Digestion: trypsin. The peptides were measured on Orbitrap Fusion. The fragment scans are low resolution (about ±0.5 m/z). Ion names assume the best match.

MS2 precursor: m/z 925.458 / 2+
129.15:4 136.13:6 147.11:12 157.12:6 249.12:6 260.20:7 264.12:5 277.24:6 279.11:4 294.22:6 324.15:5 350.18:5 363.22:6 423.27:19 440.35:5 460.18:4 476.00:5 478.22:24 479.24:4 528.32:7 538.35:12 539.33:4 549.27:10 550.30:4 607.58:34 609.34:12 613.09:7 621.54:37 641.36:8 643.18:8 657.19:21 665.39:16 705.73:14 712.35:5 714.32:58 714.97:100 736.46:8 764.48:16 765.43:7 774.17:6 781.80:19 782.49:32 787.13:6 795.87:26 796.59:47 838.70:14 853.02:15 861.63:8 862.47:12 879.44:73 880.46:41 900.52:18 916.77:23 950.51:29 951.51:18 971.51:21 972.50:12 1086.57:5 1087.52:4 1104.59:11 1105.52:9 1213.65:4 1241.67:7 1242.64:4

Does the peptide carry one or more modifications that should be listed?
No modification to report.

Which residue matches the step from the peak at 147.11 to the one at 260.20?
The spacing of 113.09 matches leucine or isoleucine (L/I), whose residue mass is 113.08.

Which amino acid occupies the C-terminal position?
K = lysine.

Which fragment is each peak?
immonium Y	136.13
y1+	147.11
y2+	260.20
b2-NH3+	277.24
b2+	294.22
y3+	423.27
b3-NH3+	440.35
b4+	528.32
y4+	538.35
y4+ isotope	539.33
y5+	609.34
b11++	621.54
b5+	665.39
b13++	714.32
a6+	736.46
b6+	764.48
b6+ isotope	765.43
b14++	795.87
y15-H2O++	838.70
b7-NH3+	862.47
b7+	879.44
b7+ isotope	880.46
y8+	900.52
precursor-H2O++	916.77
b8+	950.51
b8+ isotope	951.51
y9+	971.51
y9+ isotope	972.50
b10+	1104.59
b10+ isotope	1105.52
a11+	1213.65
b11+	1241.67
b11+ isotope	1242.64

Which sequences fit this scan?
RHYAHVDAPGHADYIK
Certainty: high